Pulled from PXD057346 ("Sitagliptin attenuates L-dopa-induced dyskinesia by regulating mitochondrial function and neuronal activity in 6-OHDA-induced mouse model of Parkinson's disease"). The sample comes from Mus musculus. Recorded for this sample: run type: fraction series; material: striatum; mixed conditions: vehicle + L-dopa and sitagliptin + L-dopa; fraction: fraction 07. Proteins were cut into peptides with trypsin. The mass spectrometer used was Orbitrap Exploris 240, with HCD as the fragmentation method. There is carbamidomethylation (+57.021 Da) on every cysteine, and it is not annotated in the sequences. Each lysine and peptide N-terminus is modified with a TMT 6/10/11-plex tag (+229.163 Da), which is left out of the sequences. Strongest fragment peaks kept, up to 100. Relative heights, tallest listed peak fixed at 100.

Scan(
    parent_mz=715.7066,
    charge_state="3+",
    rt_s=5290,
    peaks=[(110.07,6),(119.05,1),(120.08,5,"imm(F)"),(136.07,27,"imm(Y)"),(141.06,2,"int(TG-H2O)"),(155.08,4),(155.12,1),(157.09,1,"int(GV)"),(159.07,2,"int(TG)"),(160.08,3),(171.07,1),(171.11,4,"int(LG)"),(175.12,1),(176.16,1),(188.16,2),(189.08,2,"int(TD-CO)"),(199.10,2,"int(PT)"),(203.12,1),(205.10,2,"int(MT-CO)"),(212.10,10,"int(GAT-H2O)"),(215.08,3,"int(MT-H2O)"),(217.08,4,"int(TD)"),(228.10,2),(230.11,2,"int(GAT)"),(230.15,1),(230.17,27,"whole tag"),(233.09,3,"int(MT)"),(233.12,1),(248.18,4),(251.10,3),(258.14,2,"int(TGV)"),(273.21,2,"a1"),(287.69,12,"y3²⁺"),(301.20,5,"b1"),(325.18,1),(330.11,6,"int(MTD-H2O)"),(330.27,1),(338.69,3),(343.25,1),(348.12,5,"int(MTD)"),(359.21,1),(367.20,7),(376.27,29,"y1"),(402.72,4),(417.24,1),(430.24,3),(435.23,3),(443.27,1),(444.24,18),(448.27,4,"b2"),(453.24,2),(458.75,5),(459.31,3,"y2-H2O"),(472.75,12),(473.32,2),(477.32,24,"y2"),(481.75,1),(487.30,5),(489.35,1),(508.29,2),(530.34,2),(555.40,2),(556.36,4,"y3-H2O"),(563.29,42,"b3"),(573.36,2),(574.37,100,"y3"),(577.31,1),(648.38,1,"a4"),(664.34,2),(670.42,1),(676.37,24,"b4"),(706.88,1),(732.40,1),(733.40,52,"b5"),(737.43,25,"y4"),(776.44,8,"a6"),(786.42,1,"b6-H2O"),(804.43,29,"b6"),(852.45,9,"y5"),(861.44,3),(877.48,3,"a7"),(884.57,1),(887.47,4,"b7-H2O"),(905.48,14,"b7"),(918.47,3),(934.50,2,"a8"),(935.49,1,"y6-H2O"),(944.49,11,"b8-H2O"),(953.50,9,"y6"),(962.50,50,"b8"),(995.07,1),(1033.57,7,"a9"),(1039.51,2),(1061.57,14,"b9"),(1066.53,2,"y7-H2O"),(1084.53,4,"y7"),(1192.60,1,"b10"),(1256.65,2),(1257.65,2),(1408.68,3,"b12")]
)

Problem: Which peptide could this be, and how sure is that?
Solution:
1. AFDLGATGVMTDYPTK (confidence 0.99)

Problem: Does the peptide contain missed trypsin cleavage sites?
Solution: No, none.